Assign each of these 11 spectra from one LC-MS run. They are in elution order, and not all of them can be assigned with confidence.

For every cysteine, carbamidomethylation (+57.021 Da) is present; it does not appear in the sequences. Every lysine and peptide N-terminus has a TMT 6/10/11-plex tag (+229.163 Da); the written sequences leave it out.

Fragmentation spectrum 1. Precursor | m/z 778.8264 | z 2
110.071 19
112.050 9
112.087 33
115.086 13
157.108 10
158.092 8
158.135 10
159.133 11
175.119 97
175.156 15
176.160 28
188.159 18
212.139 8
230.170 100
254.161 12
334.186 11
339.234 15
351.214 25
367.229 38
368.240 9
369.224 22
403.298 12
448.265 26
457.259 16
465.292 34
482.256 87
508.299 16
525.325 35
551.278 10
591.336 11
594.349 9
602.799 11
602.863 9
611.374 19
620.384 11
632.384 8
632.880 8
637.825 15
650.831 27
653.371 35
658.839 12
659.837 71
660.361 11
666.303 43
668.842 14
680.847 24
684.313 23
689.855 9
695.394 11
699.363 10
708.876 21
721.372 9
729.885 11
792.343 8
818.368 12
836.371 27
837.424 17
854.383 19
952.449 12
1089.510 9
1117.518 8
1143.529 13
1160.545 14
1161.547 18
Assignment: HDSDT[Phospho]S[Phospho]PPRR
Probability: 55%
Not ruled out: HDS[Phospho]DTS[Phospho]PPRR (45%)
The peaks do not settle the modification site.
Neutral mass: 1555.638 Da
Annotation under the best match: {"imm. H": 110.071, "imm. R-NH3": 112.087, "y1-H2O": 157.108, "y1-NH3": 158.092, "y1": 175.119, "tag ion": 230.170, "a1": 339.234, "int PPR": 351.214, "b1": 367.229, "b2": 482.256, "y4-NH3": 508.299, "y4": 525.325, "b3-H2O": 551.278, "y5-H3PO4": 594.349, "b4-H2O": 666.303, "b4": 684.313}

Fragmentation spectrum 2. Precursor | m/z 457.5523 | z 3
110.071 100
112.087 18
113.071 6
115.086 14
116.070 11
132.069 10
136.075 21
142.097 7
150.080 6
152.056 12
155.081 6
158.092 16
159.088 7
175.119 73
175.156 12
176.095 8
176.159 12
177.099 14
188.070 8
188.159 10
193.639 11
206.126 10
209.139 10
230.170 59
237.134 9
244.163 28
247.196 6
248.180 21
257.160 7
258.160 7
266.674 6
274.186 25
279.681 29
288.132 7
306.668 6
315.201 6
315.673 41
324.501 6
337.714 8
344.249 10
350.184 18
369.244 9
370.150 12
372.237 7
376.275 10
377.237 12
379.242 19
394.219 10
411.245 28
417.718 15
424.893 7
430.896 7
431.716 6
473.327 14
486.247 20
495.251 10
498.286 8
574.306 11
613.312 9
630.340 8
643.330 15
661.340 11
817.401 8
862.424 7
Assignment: REDS[Phospho]YHVR
Probability: 99%
Not ruled out: -
Backbone bonds with an ion: 7 of 7
Neutral mass: 1369.635 Da
Annotation: {"imm. H": 110.071, "imm. R-NH3": 112.087, "imm. Y": 136.075, "y1-NH3": 158.092, "y1": 175.119, "b1(2+)": 193.639, "y3(2+)": 206.126, "int HV-CO": 209.139, "tag ion": 230.170, "int HV": 237.134, "y2-NH3": 257.160, "b2(2+)": 258.160, "y2": 274.186, "b3-H2O(2+)": 306.668, "b3(2+)": 315.673, "b4-H3PO4(2+)": 350.184, "y3-NH3": 394.219, "y3": 411.245, "p-H3PO4(3+)": 424.893, "b5-H3PO4(2+)": 431.716, "b2-NH3": 498.286, "y4": 574.306, "b3-NH3": 613.312, "b3": 630.340, "y5-H3PO4": 643.330, "b5-H3PO4": 862.424}

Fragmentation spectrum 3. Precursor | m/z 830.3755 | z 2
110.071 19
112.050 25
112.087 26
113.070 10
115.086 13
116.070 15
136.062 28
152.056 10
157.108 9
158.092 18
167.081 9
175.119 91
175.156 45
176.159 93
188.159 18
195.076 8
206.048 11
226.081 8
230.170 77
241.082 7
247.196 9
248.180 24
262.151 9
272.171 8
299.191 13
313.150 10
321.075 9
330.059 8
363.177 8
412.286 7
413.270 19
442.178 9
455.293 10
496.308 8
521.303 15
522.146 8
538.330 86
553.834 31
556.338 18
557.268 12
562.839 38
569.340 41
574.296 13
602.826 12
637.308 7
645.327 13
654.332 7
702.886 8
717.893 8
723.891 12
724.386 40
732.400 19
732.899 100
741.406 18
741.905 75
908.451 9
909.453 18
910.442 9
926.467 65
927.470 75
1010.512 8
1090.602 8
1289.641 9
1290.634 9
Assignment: S[Phospho]RT[Phospho]PPSAPSQSR
Probability: 75%
Not ruled out: S[Phospho]RTPPS[Phospho]APSQSR (20%)
The peaks do not settle the modification site.
Neutral mass: 1658.736 Da
Annotation under the best match: {"imm. R-NH3": 112.087, "y1-H2O": 157.108, "y1-NH3": 158.092, "y1": 175.119, "tag ion": 230.170, "y2": 262.151, "b2-H3PO4": 455.293, "y5-NH3": 557.268, "y5": 574.296, "y6": 645.327, "y9-H2O": 908.451, "y9": 926.467, "y9+i": 927.470}

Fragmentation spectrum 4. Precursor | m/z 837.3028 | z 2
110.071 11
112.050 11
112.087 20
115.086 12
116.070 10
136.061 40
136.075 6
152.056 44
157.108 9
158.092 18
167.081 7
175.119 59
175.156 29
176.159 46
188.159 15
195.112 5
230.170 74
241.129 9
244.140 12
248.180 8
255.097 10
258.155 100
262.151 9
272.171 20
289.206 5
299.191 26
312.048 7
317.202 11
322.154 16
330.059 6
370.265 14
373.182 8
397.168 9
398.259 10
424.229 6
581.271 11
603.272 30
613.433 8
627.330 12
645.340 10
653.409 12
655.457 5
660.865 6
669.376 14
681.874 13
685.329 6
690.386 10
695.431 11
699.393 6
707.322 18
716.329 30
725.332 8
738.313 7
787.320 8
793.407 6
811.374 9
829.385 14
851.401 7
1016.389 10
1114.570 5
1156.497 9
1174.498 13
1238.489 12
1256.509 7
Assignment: SVGGDS[Phospho]DT[Phospho]EDM[Oxidation]R
Probability: 40%
Not ruled out: S[Phospho]VGGDSDT[Phospho]EDM[Oxidation]R (40%); S[Phospho]VGGDS[Phospho]DTEDM[Oxidation]R (10%)
The peaks do not settle the modification site.
Neutral mass: 1672.591 Da
Annotation under the best match: {"imm. R-NH3": 112.087, "y1-H2O": 157.108, "y1-NH3": 158.092, "y1": 175.119, "tag ion": 230.170, "y2-CH4SO": 258.155, "a1": 289.206, "b1": 317.202, "y2": 322.154, "y3-CH4SO": 373.182, "b2-H2O": 398.259, "b5-H2O": 627.330, "b5": 645.340, "b7-H3PO4": 829.385}

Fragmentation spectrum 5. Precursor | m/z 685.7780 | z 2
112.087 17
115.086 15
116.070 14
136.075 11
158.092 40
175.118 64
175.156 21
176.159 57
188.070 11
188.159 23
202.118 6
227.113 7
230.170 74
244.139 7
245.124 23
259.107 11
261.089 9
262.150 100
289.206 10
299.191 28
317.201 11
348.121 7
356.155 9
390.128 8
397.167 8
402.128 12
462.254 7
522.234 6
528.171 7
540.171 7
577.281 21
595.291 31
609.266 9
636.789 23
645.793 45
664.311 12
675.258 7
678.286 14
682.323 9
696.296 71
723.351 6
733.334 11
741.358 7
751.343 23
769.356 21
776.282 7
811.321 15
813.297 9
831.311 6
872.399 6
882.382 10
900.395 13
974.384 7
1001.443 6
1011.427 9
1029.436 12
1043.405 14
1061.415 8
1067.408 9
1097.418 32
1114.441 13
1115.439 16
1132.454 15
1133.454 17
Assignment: S[Phospho]YDSSMESR
Probability: 99%
Not ruled out: -
Backbone bonds with an ion: 7 of 8
Neutral mass: 1369.541 Da
Annotation: {"imm. R-NH3": 112.087, "imm. Y": 136.075, "y1-NH3": 158.092, "y1": 175.118, "tag ion": 230.170, "y2-H2O": 244.139, "y2-NH3": 245.124, "int ME": 261.089, "y2": 262.150, "int SME": 348.121, "b1": 397.167, "b2-H3PO4": 462.254, "y4": 522.234, "b3-H3PO4": 577.281, "y5": 609.266, "p-H3PO4(2+)": 636.789, "b4-H3PO4": 664.311, "b3": 675.258, "y6-H2O": 678.286, "y6": 696.296, "b5-H3PO4": 751.343, "y7": 811.321, "b5-H2O": 831.311, "b6-H3PO4": 882.382, "y8": 974.384, "b7-H3PO4": 1011.427}

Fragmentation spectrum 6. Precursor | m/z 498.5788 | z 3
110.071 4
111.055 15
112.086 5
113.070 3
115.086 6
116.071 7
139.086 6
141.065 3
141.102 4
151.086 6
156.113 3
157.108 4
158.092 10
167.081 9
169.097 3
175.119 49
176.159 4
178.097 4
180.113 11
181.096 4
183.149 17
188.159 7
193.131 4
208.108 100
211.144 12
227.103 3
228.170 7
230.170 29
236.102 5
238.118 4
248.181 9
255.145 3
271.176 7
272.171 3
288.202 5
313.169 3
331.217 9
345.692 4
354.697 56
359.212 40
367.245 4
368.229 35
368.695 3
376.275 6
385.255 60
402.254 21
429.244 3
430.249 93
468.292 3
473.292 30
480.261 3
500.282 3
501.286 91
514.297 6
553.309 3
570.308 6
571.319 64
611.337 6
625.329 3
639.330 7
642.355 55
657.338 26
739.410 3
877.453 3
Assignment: EAASS[Phospho]PAGEPLR
Probability: 70%
Not ruled out: EAAS[Phospho]SPAGEPLR (30%)
The peaks do not settle the modification site.
Neutral mass: 1492.715 Da
Annotation under the best match: {"imm. R-NH3": 112.086, "int PA-CO": 141.102, "y1-H2O": 157.108, "y1-NH3": 158.092, "int PA": 169.097, "y1": 175.119, "int PL-CO": 183.149, "y3(2+)": 193.131, "int PL": 211.144, "int EP": 227.103, "tag ion": 230.170, "y2-NH3": 271.176, "y2": 288.202, "y6-NH3(2+)": 313.169, "a1": 331.217, "b1": 359.212, "y3-H2O": 367.245, "y3-NH3": 368.229, "y3": 385.255, "a2": 402.254, "b2": 430.249, "a3": 473.292, "b3": 501.286, "y4": 514.297, "y5-H2O": 553.309, "b4-H2O": 570.308, "y5": 571.319, "y6-NH3": 625.329, "y6": 642.355, "b5-H3PO4": 657.338, "y7": 739.410}

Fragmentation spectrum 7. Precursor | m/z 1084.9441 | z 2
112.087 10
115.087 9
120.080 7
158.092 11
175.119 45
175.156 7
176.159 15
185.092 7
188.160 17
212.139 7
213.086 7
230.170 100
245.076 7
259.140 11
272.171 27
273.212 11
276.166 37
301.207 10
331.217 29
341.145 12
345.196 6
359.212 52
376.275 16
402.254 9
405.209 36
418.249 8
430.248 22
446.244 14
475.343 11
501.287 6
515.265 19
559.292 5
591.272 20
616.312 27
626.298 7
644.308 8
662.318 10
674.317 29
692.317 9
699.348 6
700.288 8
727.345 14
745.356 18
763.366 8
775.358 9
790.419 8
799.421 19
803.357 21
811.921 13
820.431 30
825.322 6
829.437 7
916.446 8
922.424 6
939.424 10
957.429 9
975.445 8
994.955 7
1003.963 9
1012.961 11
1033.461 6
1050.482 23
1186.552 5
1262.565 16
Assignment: ESSETPDQFM[Oxidation]T[Phospho]ADETR
Probability: 90%
Not ruled out: ESSET[Phospho]PDQFM[Oxidation]TADETR (5%)
The peaks do not settle the modification site.
Backbone bonds with an ion: 9 of 15
Neutral mass: 2167.874 Da
Annotation under the best match: {"imm. R-NH3": 112.087, "imm. F": 120.080, "y1-NH3": 158.092, "y1": 175.119, "tag ion": 230.170, "y2-NH3": 259.140, "y2": 276.166, "a1": 331.217, "int PDQ": 341.145, "b1": 359.212, "y3": 405.209, "a2": 418.249, "b2": 446.244, "b3-H2O": 515.265, "y5": 591.272, "b4-H2O": 644.308, "b4": 662.318, "b5-H2O": 745.356, "b5": 763.366, "b7-H2O": 957.429, "b7": 975.445}

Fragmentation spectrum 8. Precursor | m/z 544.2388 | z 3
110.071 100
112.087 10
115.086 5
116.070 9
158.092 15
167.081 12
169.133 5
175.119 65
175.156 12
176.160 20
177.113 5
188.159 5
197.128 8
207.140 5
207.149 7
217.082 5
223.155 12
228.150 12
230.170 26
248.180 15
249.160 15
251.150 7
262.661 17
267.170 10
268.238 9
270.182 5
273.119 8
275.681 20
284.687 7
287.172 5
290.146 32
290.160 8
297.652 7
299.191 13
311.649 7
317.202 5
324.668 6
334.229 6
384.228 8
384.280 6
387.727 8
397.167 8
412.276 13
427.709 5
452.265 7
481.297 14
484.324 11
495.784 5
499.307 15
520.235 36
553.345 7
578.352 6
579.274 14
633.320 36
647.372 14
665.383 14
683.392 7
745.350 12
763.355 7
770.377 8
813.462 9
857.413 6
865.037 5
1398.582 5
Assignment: S[Phospho]LS[Phospho]PSHLTEDR
Probability: 65%
Not ruled out: S[Phospho]LSPS[Phospho]HLTEDR (30%)
The peaks do not settle the modification site.
Neutral mass: 1629.695 Da
Annotation under the best match: {"imm. H": 110.071, "imm. R-NH3": 112.087, "y1-NH3": 158.092, "y1": 175.119, "int HL-CO": 223.155, "tag ion": 230.170, "int HL": 251.150, "y2-NH3": 273.119, "y2": 290.146, "b1": 397.167, "b2-H3PO4": 412.276, "y4": 520.235, "b3-H3PO4": 579.274, "y5": 633.320, "b5-H3PO4": 763.355, "y6": 770.377, "y7": 857.413}

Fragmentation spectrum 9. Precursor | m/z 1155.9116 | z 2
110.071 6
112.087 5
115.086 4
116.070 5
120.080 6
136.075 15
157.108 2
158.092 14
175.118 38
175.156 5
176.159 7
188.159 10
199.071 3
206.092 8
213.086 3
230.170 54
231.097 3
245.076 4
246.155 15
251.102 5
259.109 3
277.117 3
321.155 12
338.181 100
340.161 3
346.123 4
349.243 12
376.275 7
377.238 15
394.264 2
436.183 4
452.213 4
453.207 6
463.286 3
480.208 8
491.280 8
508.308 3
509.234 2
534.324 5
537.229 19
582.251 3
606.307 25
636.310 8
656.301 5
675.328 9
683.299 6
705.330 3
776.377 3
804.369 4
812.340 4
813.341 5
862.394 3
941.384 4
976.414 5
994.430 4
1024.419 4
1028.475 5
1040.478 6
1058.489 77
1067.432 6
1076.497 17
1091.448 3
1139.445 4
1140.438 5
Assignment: FNDS[Phospho]EGDDT[Phospho]EETEDYR
Probability: 99%
Not ruled out: -
Backbone bonds with an ion: 10 of 15
Neutral mass: 2309.809 Da
Annotation: {"imm. R-NH3": 112.087, "imm. F": 120.080, "imm. Y": 136.075, "y1-H2O": 157.108, "y1-NH3": 158.092, "y1": 175.118, "int ET-H2O": 213.086, "tag ion": 230.170, "int ET": 231.097, "int ED": 245.076, "y2-NH3": 321.155, "y2": 338.181, "int TED": 346.123, "a1": 349.243, "b1": 377.238, "y3-NH3": 436.183, "y3": 453.207, "a2": 463.286, "b2": 491.280, "y4": 582.251, "b3": 606.307, "b4-H3PO4": 675.328, "y5": 683.299, "b5-H3PO4": 804.369, "y6": 812.340, "y7": 941.384, "b7-H3PO4": 976.414, "y8-H3PO4": 1024.419, "b8-H3PO4": 1091.448, "y9-H3PO4": 1139.445}

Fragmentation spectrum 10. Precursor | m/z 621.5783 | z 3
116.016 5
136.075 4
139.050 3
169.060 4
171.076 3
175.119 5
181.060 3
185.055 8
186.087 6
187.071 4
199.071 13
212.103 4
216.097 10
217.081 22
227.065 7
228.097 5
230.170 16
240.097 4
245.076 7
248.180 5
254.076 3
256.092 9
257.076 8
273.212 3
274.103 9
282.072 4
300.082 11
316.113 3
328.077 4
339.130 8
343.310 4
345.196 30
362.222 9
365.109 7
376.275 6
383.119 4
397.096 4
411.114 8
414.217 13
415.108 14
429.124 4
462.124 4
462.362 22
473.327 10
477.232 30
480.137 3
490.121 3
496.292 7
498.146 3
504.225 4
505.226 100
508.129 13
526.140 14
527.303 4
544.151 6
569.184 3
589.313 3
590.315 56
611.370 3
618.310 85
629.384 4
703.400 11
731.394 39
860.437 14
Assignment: DCLIEDS[Phospho]DDEAGQS
Probability: 90%
Not ruled out: -
Backbone bonds with an ion: 5 of 13
Neutral mass: 1861.713 Da
Annotation: {"int GQ": 186.087, "y2-H2O": 216.097, "y2-NH3": 217.081, "int ED-H2O": 227.065, "tag ion": 230.170, "int ED": 245.076, "y3-NH3": 274.103, "int DEA": 316.113, "b1": 345.196, "a2": 477.232, "b2": 505.226, "a3": 590.315, "b3": 618.310, "a4": 703.400, "b4": 731.394, "b5": 860.437}

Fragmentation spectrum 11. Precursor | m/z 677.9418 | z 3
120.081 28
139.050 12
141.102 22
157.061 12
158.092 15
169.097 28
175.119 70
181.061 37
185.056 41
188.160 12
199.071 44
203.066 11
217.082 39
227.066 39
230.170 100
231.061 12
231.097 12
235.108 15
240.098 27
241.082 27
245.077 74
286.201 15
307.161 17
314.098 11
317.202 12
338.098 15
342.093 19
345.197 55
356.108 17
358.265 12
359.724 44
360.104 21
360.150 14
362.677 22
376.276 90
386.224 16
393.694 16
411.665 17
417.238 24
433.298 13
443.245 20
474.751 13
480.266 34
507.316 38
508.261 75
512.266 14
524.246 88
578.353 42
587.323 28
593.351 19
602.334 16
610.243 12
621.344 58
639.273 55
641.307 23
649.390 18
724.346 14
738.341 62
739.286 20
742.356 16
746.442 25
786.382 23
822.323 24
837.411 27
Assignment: SS[Phospho]GS[Phospho]ETEQVVDFSDR
Probability: 85%
Not ruled out: SS[Phospho]GSET[Phospho]EQVVDFSDR (10%)
The peaks do not settle the modification site.
Backbone bonds with an ion: 6 of 14
Neutral mass: 2030.804 Da
Annotation under the best match: {"imm. F": 120.081, "y1-NH3": 158.092, "y1": 175.119, "tag ion": 230.170, "b1": 317.202, "y3-NH3": 360.150, "b2-H3PO4": 386.224, "b3-H3PO4": 443.245, "y4": 524.246, "b4-H3PO4": 610.243, "y5": 639.273, "y6": 738.341, "b5-H3PO4": 739.286, "y7": 837.411}

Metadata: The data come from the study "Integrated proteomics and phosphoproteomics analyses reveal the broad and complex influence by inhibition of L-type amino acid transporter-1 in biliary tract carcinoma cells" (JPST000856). The sample is from Homo sapiens. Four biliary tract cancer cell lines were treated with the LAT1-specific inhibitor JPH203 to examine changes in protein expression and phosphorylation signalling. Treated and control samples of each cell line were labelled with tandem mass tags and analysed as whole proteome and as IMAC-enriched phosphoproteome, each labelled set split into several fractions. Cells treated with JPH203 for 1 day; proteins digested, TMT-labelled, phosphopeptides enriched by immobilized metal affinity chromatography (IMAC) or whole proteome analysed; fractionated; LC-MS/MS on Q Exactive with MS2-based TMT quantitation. Conditions of this sample: strain: KKU-100; material: biliary tract cancer cells; extract: IMAC phosphopeptide enrichment. The proteins underwent trypsin digestion. MS/MS acquired on Q Exactive.